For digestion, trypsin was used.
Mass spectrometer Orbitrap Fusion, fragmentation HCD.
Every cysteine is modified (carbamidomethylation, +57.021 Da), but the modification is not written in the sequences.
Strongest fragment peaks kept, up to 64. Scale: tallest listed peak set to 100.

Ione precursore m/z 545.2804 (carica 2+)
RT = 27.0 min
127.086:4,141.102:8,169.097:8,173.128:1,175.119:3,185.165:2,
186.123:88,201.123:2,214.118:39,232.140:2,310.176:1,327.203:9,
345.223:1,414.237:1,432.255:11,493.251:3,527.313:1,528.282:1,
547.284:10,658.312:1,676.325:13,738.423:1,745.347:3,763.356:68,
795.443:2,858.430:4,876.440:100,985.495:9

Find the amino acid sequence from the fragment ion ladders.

Precursor: m/z 545.2804; charge: 2+; neutral mass: 1088.546 Da.

y series, C-terminal end first, starting from the mass of water plus a proton (19.018):
y1 175.119: +156.101 = R
y2 232.140: +57.021 = G
y3 345.223: +113.083 = L/I
y4 432.255: +87.032 = S
y5 547.284: +115.029 = D
y6 676.325: +129.041 = E
y7 763.356: +87.031 = S
y8 876.440: +113.084 = L/I
From the last y ion to the whole peptide (MH+): 213.11 = possibly G + R, or N + V (order not shown)

With a proton (1.007) as the starting point, the b ladder from the N-terminus reads:
b2 214.118: +213.111 = possibly G + R, or N + V (order not shown)
b3 327.203: +113.085 = L/I
b4 414.237: +87.034 = S
b6 658.312: +244.075 = possibly D + E, or M(+15.99) + P (order not shown)

These steps get as far as [213.111 Da]LSEDSLGR, leaving the gaps open. Any L could be I.

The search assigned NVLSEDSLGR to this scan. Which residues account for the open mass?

The gap of 213.111 is NV, calculated 213.111.
The whole peptide comes to 1088.546 Da, against 1088.546 measured.

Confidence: 99%
Peak annotations:
173.128,LS-28 internal
175.119,y1
186.123,a2
201.123,LS internal
214.118,b2
232.140,y2
310.176,b3-17
327.203,b3
345.223,y3
414.237,b4
432.255,y4
547.284,y5
658.312,b6
676.325,y6
763.356,y7
876.440,y8